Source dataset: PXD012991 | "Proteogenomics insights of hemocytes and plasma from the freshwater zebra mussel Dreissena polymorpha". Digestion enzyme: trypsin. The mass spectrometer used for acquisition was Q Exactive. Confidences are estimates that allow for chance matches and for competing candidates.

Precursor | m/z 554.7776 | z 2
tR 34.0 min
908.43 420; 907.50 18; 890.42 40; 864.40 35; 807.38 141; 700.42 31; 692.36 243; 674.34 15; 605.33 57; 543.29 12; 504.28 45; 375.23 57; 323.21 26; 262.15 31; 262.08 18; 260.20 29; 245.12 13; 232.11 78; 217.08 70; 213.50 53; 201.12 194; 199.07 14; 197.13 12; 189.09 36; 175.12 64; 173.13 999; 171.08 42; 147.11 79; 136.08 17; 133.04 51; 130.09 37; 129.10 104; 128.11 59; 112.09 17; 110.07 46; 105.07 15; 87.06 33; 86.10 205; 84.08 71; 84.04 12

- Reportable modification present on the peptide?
  No modification to report.

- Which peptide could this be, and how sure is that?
  SITDSTELSR, probability 99%

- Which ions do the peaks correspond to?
  a2 = 173.13, y8 = 908.43, y6 = 692.36, imm(L/I) = 86.10, b2 = 201.12, y7 = 807.38, TD internal = 217.08, y1 = 175.12, y5 = 605.33, y3 = 375.23, y4 = 504.28, ST-H2O internal = 171.08, y8-H2O = 890.42, ST internal = 189.09, y2 = 262.15, imm(R-NH3) = 112.09, y6-H2O = 674.34, TD-H2O internal = 199.07, y2-NH3 = 245.12, imm(E-H2O) = 84.04